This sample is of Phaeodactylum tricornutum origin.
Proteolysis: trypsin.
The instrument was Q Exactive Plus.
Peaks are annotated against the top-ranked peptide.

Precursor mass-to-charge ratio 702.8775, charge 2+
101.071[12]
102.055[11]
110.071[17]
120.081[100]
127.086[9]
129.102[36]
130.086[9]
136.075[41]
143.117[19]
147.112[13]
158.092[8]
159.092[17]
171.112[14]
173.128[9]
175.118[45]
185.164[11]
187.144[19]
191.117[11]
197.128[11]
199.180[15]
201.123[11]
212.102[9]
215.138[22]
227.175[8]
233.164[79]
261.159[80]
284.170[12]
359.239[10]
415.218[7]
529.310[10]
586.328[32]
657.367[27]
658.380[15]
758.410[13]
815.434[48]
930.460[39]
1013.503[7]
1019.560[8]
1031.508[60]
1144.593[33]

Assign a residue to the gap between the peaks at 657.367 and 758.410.
Peak-to-peak difference 101.043; matches threonine (T), residue mass 101.048.

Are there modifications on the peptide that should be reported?
No, none.

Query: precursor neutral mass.
Multiplying (m/z − 1.00728) by 2 gives a neutral mass of 1403.740 Da.

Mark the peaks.
y_1 = 175.118, y_5 = 529.310, y_6 = 586.328, y_7 = 657.367, y_8 = 758.410, y_9 = 815.434, y_10 = 930.460, y_11 = 1031.508, y_12 = 1144.593, b_2 = 261.159, y_1-NH3 = 158.092, y_11-H2O = 1013.503, a_2 = 233.164, internal LS-CO = 173.128, internal LT-CO = 187.144, internal LT-H2O = 197.128, internal LS = 201.123, internal GGP = 212.102, internal LT = 215.138, imm F = 120.081

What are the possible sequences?
LFLTDGTAGGPLSR
ID confidence: confident, 99%
Other possibilities: none found

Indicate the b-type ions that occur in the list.
b2.

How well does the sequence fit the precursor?
Computed m/z 702.8777, giving -0.3 ppm error.